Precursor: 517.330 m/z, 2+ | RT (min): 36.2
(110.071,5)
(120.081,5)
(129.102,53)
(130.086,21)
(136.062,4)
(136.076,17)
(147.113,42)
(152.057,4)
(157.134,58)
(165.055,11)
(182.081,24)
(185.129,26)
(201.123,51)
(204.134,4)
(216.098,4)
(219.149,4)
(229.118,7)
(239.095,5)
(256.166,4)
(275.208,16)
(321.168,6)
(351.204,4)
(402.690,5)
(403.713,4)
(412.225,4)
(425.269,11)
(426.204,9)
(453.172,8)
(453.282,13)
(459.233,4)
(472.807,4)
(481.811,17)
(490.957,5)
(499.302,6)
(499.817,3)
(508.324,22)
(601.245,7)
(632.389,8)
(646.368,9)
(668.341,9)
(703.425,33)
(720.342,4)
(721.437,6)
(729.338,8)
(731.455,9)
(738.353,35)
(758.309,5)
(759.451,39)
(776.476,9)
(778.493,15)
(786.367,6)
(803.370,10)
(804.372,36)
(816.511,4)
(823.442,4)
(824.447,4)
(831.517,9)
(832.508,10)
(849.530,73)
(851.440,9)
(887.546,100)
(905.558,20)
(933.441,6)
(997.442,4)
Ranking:
#1 ALASRFLKK 0.99
Mods: none | Elemental formula: C48H84N14O11 | Bond coverage: 7 of 8 | Order not fixed by the main ion series: S4-R5
Peak labels:
(110.071,5) n/a
(120.081,5) imm F
(129.102,53) y1-H2O
(130.086,21) y1-NH3
(136.062,4) n/a
(136.076,17) n/a
(147.113,42) y1
(152.057,4) n/a
(157.134,58) a2
(165.055,11) n/a
(182.081,24) n/a
(185.129,26) b2
(201.123,51) n/a
(204.134,4) n/a
(216.098,4) n/a
(219.149,4) n/a
(229.118,7) n/a
(239.095,5) n/a
(256.166,4) b3
(275.208,16) y2
(321.168,6) n/a
(351.204,4) n/a
(402.690,5) n/a
(403.713,4) n/a
(412.225,4) n/a
(425.269,11) y7 2+
(426.204,9) n/a
(453.172,8) n/a
(453.282,13) n/a
(459.233,4) n/a
(472.807,4) y8-H2O 2+
(481.811,17) y8 2+
(490.957,5) n/a
(499.302,6) b5
(499.817,3) n/a
(508.324,22) p-H2O 2+
(601.245,7) n/a
(632.389,8) n/a
(646.368,9) b6
(668.341,9) n/a
(703.425,33) n/a
(720.342,4) n/a
(721.437,6) n/a
(729.338,8) n/a
(731.455,9) a7
(738.353,35) n/a
(758.309,5) n/a
(759.451,39) b7
(776.476,9) n/a
(778.493,15) y6
(786.367,6) n/a
(803.370,10) n/a
(804.372,36) n/a
(816.511,4) n/a
(823.442,4) n/a
(824.447,4) n/a
(831.517,9) y7-H2O
(832.508,10) y7-NH3
(849.530,73) y7
(851.440,9) n/a
(887.546,100) b8
(905.558,20) n/a
(933.441,6) n/a
(997.442,4) n/a

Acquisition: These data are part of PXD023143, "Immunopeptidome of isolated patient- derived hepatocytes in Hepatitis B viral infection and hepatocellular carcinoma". Species of origin: Homo sapiens. Experimental condition: extract: HLA-I bound peptides (immunoprecipitation). The experiment did not involve protease digestion of the sample. Acquisition details: instrument Orbitrap Fusion Lumos, fragmentation HCD.